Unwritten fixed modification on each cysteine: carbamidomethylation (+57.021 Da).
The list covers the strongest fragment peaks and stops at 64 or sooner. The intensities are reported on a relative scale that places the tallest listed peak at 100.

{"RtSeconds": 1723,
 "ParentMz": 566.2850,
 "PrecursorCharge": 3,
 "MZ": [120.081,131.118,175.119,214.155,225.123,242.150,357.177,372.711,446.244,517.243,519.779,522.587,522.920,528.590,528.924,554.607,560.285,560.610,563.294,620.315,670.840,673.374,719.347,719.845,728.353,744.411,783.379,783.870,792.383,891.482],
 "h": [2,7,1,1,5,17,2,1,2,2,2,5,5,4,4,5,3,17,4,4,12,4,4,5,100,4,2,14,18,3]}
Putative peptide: LQDTNSFFAGNQAKR
Match confidence: near certain, 99%
Mods: none
Explained intensity: 91%
Backbone bonds with an ion: 10 of 14
Order not shown by the fragments: G10-K14
Annotation: 120.081 = Imm-F | 175.119 = y1 | 214.155 = a2 | 225.123 = b2-17 | 242.150 = b2 | 357.177 = b3 | 372.711 = y7(2+) | 446.244 = y8(2+) | 519.779 = y9(2+) | 528.590 = y14(3+) | 528.924 = y14(3+) M+1 | 560.285 = prec-18(3+) | 560.610 = prec-17(3+) | 563.294 = y10(2+) | 620.315 = y11(2+) | 670.840 = y12(2+) | 673.374 = y6 | 719.347 = y13-18(2+) | 719.845 = y13-17(2+) | 728.353 = y13(2+) | 744.411 = y7 | 783.379 = y14-18(2+) | 783.870 = y14-17(2+) | 792.383 = y14(2+) | 891.482 = y8

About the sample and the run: Sample details: run type: standard. The data were collected using HCD fragmentation. The peptides are synthetic standards.